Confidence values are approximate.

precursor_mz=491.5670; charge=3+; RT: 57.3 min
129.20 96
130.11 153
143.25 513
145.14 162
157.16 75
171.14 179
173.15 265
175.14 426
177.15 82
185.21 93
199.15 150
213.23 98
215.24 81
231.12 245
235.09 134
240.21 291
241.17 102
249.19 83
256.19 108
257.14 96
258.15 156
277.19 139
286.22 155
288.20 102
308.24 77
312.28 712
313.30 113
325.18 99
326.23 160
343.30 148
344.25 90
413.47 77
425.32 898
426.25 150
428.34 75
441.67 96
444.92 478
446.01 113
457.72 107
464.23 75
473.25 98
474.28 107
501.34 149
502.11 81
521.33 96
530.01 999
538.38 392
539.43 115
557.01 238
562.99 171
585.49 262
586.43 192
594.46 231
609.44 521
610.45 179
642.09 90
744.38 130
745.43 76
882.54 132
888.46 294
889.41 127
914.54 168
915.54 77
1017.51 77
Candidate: DGLGLC(gsh)ALIHR
Estimated probability: 0.85
Mods: glutathionylation on C6 | Chemical formula: C60H101N19O20S2 | Monoisotopic mass: 1471.6912 Da | Mass error: -8.1 ppm | Share of listed intensity explained: 40% | Protein match: Alpha-actinin-2 (ACTN2, P35609) | Protein's organism: Homo sapiens | Neutral mass: 1471.679 Da | Residues whose order the peaks leave open: D1-G2
Ions assigned: 145.14: a2 | 173.15: b2 | 175.14: y1 | 213.23: y3++ | 258.15: a3 | 286.22: b3 | 312.28: y2 | 325.18: b4-H2O | 343.30: b4 | 425.32: y3 | 426.25: y3 isotope | 428.34: a5 | 521.33: y4-NH3 | 538.38: y4 | 539.43: y4 isotope | 594.46: y8++ | 609.44: y5 | 610.45: y5 isotope | 1017.51: y6

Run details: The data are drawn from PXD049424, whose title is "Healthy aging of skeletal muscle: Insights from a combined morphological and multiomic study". In terms of species, the sample is from Homo sapiens. Sample conditions: material: skeletal muscle biopsy; clinical group: healthy (no neuromuscular disorder); extract: whole tissue protein lysate, tryptic digest. Protein digestion was performed with trypsin. Precursors were fragmented using HCD; instrument: Orbitrap Fusion Lumos. Expect fragment mass errors of up to 0.5 m/z.